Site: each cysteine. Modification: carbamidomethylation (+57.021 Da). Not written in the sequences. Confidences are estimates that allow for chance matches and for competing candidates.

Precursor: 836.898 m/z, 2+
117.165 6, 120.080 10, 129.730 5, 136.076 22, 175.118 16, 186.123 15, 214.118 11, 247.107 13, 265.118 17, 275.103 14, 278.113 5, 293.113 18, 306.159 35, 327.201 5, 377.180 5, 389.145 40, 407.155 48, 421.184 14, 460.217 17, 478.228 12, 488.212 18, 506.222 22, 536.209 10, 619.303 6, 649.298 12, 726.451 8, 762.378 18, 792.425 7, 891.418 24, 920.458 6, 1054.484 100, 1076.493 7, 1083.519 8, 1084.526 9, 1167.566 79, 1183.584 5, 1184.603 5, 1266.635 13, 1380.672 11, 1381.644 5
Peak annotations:
* 136.076 = immonium Y
* 175.118 = y1
* 186.123 = int NV-CO
* 214.118 = int NV
* 265.118 = a2
* 275.103 = b2-H2O
* 278.113 = int YN
* 293.113 = b2
* 306.159 = y2
* 327.201 = int NVI
* 377.180 = int YNV
* 389.145 = b3-H2O
* 407.155 = b3
* 421.184 = y3
* 478.228 = a4
* 488.212 = b4-H2O
* 506.222 = b4
* 536.209 = y4
* 619.303 = b5
* 649.298 = y5
* 762.378 = y6
* 891.418 = y7
* 1054.484 = y8
* 1167.566 = y9
* 1266.635 = y10
* 1380.672 = y11
ID: EYNVIYELLDDMR, firm, 99%
PTMs: none
Formula: C74H113N17O25S
Calculated monoisotopic mass: 1671.7814 Da
Matched intensity: 84%
Protein: Translation initiation factor IF-2, chloroplastic (AXG93_2189s1110, A0A176WQT9)
Location: 943-955
Precursor neutral mass: 1671.781 Da
Stretches of unproven order: E1-Y2

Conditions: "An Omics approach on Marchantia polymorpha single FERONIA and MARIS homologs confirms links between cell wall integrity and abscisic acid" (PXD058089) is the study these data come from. The origin of the sample is Marchantia polymorpha. Recorded for this sample: run type: fraction series; material: thallus with rhizoids; pooled conditions: Tak-1, Tak-2, Mpfer-1, Mpmri-1; extract: strong cation exchange fractionation; fraction: SCX fraction 8. Cleavage enzyme: trypsin. Which instrument and fragmentation? Q Exactive Plus and HCD.